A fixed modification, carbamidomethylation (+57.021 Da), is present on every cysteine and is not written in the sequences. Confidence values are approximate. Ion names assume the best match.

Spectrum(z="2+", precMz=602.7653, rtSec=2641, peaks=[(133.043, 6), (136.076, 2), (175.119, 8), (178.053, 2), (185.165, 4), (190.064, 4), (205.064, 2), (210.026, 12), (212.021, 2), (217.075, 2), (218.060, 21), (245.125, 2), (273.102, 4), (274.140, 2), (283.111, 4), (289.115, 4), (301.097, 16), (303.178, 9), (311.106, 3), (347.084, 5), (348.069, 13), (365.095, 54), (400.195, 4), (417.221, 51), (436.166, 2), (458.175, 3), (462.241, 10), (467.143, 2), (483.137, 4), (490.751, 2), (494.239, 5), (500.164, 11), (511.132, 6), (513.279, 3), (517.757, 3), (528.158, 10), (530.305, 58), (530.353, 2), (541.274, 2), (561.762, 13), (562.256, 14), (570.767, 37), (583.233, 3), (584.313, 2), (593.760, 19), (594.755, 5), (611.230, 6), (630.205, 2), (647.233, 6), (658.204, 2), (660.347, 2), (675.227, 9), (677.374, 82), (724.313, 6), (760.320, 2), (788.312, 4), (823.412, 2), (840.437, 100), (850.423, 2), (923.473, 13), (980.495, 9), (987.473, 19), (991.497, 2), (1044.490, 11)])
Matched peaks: 175.119 y1+; 303.178 y2+; 417.221 y3+; 530.305 y4+; 677.374 y5+; 840.437 y6+; 987.473 y7+; 494.239 y7++; 1044.490 y8+; 218.060 b2+; 365.095 b3+; 528.158 b4+; 675.227 b5+; 788.312 b6+; 400.195 y3-NH3+; 513.279 y4-NH3+; 660.347 y5-NH3+; 823.412 y6-NH3+; 923.473 y7-CH4SO+; 462.241 y7-CH4SO++; 980.495 y8-CH4SO+; 301.097 b3-CH4SO+; 347.084 b3-H2O+; 611.230 b5-CH4SO+; 724.313 b6-CH4SO+; 133.043 a1+; 190.064 a2+; 500.164 a4+; 647.233 a5+; 760.320 a6+; 570.767 precursor-CH4SO++; 593.760 precursor-H2O++; 205.064 internal-GM(ox); 283.111 internal-M(ox)Y-CO; 311.106 internal-M(ox)Y; 458.175 internal-M(ox)YF; 136.076 Imm-Y
Best hit: CGM(ox)YFINQR (almost certain)
Modifications: oxidation on M3
Chemical formula: C51H77N15O15S2
Theoretical neutral mass: 1203.5165 Da
Bond coverage: 8 of 8
From protein: Small ribosomal subunit protein uS2 (rpsB, Q3ZZC1)
Protein positions: 87-95
Taxon: Dehalococcoides mccartyi
Precursor neutral mass: 1203.516 Da

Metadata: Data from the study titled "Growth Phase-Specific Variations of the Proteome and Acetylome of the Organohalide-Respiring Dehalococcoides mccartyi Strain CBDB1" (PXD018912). Organism: Dehalococcoides mccartyi CBDB1. Sample conditions: strain: CBDB1; material: cells; medium: carbonate-buffered synthetic medium with acetate, hydrogen and 1,2,3-trichlorobenzene. The enzyme used for digestion was trypsin.